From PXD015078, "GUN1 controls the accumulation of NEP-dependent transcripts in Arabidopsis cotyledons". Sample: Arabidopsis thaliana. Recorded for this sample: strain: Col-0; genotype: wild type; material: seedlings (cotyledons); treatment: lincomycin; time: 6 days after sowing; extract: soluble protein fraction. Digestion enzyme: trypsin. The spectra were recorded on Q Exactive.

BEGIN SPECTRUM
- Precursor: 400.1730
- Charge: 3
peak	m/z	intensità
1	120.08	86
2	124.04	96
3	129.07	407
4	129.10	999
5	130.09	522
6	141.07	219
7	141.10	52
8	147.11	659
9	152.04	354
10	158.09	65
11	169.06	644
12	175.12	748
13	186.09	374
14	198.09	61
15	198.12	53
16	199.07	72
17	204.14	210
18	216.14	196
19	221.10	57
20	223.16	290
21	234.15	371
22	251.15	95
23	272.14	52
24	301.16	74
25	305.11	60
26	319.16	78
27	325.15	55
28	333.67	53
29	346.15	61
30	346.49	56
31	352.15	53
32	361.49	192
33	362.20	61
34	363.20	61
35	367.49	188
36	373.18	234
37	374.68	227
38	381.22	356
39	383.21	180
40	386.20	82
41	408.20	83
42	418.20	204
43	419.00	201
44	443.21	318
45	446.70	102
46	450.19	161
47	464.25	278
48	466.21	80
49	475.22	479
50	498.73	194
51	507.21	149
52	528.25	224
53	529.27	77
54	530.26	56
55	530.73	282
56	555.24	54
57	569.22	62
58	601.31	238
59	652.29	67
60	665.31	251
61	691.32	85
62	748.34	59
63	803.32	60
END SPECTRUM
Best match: GQGGSM[Oxidation]HM[Oxidation]FSK, almost certain, 99%
Mods: oxidation on M6 and oxidation on M8; Formula: C48H75N15O17S2; Theoretical neutral mass: 1197.4907 Da; Share of listed intensity explained: 50%; Cleavages seen: 7 of 10; Observed mass: 1197.497 Da
What each peak is: y1 +K = 147.11, y2 +S = 234.15, y3 +F = 381.22, y4 +M[Oxidation] = 528.25, y5 +H = 665.31, y7²⁺ +SM[Oxidation] = 450.19, y9²⁺ +GG = 507.21, b2 +GQ = 186.09, y1-H2O = 129.10, y1-NH3 = 130.09, y2-H2O = 216.14, y3-H2O = 363.20, y4-CH4SO = 464.25, y5-CH4SO = 601.31, y7-CH4SO²⁺ = 418.20, y9-CH4SO²⁺ = 475.22, b2-NH3 = 169.06, a2 = 158.09, immonium F = 120.08